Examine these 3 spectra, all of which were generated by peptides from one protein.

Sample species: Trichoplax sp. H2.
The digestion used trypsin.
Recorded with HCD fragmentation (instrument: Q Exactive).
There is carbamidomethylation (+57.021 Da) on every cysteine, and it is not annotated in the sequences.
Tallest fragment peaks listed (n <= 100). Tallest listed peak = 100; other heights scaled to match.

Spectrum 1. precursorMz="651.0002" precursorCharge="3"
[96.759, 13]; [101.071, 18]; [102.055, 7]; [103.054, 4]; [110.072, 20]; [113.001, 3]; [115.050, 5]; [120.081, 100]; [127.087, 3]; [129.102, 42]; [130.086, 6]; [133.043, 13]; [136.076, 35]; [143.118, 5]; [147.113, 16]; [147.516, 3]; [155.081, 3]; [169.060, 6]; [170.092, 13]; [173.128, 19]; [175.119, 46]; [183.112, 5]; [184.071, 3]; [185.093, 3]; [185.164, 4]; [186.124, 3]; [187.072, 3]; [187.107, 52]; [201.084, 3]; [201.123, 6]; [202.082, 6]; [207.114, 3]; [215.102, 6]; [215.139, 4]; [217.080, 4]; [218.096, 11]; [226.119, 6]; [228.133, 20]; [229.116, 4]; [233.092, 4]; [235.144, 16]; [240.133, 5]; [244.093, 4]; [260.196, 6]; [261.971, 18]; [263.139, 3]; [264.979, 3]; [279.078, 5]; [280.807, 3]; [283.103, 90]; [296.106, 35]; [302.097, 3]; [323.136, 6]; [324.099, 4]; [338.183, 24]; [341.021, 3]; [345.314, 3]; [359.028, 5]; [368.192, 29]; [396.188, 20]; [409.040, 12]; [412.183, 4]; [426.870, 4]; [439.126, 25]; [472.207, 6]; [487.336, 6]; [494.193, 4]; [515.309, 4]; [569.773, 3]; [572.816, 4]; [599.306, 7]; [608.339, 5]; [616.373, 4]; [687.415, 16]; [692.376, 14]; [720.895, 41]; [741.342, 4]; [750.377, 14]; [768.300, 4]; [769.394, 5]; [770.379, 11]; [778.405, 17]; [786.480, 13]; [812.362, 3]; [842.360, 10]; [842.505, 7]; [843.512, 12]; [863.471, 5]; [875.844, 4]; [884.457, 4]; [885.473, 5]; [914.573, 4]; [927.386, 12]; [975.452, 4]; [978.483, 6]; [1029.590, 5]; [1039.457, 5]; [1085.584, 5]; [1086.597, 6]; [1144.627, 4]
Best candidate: [Gln->pyro-Glu]-QGNLDGPAADDKVAEAIKR (prob. 99%)
Annotated peaks:
mz,ion
101.071,imm Q
102.055,imm E
169.060,b2
175.119,y1
226.119,GPA internal
240.133,PAA internal
283.103,b3
302.097,ADD internal
368.192,a4
396.188,b4
487.336,y4
494.193,b5-17
515.309,y9^2
572.816,y10^2
608.339,y11^2
616.373,y5
687.415,y6
692.376,y13^2
720.895,y14^2
769.394,y15-18^2
778.405,y15^2
786.480,y7
914.573,y8
1029.590,y9
1144.627,y10

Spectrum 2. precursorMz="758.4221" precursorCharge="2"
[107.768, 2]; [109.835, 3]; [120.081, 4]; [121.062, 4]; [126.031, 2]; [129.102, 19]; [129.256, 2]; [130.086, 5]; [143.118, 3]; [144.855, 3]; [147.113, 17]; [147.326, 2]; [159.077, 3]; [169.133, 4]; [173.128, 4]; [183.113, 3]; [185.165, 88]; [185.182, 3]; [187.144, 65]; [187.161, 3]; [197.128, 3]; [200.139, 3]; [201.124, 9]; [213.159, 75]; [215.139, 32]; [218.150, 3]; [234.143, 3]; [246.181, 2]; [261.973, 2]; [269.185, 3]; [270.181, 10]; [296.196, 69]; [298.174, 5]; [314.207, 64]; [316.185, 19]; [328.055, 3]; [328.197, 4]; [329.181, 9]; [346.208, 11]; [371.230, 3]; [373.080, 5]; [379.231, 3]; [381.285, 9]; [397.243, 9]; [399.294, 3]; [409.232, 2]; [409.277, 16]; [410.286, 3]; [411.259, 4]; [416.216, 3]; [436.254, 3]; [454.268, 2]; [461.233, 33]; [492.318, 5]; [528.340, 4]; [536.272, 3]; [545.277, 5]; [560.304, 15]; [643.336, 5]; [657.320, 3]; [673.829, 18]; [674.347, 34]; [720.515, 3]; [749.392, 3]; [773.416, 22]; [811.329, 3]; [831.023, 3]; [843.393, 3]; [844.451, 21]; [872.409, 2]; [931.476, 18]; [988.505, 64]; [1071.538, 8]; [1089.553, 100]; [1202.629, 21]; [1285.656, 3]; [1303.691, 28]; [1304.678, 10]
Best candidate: IVTITGSAVNVDQAK (prob. 99%)
Annotated peaks:
mz,ion
129.102,y1-18
130.086,y1-17
147.113,y1
159.077,TG internal
185.165,a2
187.144,TI-28 internal
197.128,TI-18 internal
200.139,y2-18
201.124,y2-17
213.159,b2
215.139,TI internal
218.150,y2
296.196,b3-18
298.174,TIT-18 internal
314.207,b3
316.185,TIT internal
328.197,y3-18
329.181,y3-17
346.208,y3
409.277,b4-18
461.233,y4
528.340,b5
536.272,y11-18^2
545.277,y11^2
560.304,y5
643.336,y13-18^2
657.320,y6-17
674.347,y6
773.416,y7
844.451,y8
931.476,y9
988.505,y10
1071.538,y11-18
1089.553,y11
1202.629,y12
1303.691,y13

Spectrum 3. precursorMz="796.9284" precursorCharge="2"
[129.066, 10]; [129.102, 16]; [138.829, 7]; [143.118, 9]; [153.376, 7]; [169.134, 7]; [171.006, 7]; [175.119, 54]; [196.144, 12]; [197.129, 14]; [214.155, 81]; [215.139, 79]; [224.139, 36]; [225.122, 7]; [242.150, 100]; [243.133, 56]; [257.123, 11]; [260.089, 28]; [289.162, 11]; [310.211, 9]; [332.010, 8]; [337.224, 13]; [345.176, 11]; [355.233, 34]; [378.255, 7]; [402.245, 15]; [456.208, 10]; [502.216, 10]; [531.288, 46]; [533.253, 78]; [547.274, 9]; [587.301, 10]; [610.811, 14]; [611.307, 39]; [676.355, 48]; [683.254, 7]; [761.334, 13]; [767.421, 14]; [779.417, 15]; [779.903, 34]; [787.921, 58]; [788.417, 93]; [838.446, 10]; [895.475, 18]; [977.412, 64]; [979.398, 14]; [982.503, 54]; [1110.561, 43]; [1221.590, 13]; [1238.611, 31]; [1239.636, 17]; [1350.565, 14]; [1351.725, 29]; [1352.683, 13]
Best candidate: QIIQQSGAHVELNR (prob. 99%)
Annotated peaks:
mz,ion
129.066,GA internal
175.119,y1
214.155,a2
215.139,EL-28 internal
224.139,b2-18
225.122,b2-17
242.150,b2
243.133,EL internal
257.123,QQ internal
289.162,y2
337.224,b3-18
355.233,b3
402.245,y3
531.288,y4
547.274,y10-17^2
587.301,b11-18^2
610.811,y11-18^2
611.307,y11-17^2
676.355,y12^2
767.421,y6
787.921,prec-18^2
788.417,prec-17^2
838.446,y7
895.475,y8
982.503,y9
1110.561,y10
1221.590,y11-17
1238.611,y11

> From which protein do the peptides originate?
K Homology domain-containing protein (TRIADDRAFT_53440, B3RP85, Trichoplax adhaerens).

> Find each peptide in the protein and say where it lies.
QGNLDGPAADDKVAEAIKR (10-28), IVTITGSAVNVDQAK (159-173), QIIQQSGAHVELNR (404-417).

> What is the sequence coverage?
Coverage = 48/634 residues = 8%.